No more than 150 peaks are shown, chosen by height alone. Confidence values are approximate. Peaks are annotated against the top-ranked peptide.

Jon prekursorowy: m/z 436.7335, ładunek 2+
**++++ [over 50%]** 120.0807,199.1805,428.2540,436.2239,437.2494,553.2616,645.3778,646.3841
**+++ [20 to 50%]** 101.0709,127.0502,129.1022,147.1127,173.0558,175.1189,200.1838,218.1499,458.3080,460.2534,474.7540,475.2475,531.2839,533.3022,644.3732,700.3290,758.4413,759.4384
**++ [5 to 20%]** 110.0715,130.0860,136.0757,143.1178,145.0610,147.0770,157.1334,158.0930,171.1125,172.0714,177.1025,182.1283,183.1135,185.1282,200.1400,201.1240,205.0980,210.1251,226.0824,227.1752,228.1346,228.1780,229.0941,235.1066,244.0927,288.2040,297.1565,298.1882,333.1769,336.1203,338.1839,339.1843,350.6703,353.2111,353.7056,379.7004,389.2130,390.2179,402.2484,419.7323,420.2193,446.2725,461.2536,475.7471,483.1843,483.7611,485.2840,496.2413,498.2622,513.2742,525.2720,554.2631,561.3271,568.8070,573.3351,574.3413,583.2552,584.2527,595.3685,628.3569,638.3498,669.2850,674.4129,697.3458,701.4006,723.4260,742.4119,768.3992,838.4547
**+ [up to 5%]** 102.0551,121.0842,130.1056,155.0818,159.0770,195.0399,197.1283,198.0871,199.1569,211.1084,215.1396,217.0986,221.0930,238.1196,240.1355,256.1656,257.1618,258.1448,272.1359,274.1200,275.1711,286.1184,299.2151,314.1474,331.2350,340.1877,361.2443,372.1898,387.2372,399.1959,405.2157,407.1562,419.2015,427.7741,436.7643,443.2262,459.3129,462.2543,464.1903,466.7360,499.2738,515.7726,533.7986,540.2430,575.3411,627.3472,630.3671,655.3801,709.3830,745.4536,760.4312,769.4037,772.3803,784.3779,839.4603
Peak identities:
644.3732: y5
175.1189: y1
531.2839: y4
402.2484: y3
701.4006: y6
172.0714: b2
513.2742: y4-H2O
229.0941: b3
288.2040: y2
158.0930: y1-NH3
627.3472: y5-NH3
102.0551: E immonium
Peptide call: NGGLENIR (prob. 0.90)
Mods: none | Elemental formula: C35H61N13O13 | Backbone bonds with an ion: 6 of 7 | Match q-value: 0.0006 | From protein: Replicative DNA helicase (Celly_2399, F0RH12) | Organism: Cellulophaga lytica | Residues the ladder does not order: N1-G2
Probably co-isolated: GDFGYDAK (2+, m/z 436.69): y1 147.1127, b2 173.0558, y2 218.1499, y3 333.1769, y4 496.2413, y5 553.2616, y6 700.3290

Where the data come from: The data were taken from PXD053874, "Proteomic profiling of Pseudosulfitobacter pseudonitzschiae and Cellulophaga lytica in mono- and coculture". The study's record names Cellulophaga lytica and Pseudosulfitobacter pseudonitzschiae. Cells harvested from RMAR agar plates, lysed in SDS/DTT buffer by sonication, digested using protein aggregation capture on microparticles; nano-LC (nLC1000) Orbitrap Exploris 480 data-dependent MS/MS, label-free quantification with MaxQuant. Experimental condition: material: cells from agar colonies; medium: RMAR agar (1.2% agar). Enzymatic digestion was performed using trypsin. The peptide ions were fragmented by HCD; the mass spectrometer was Orbitrap Exploris 480.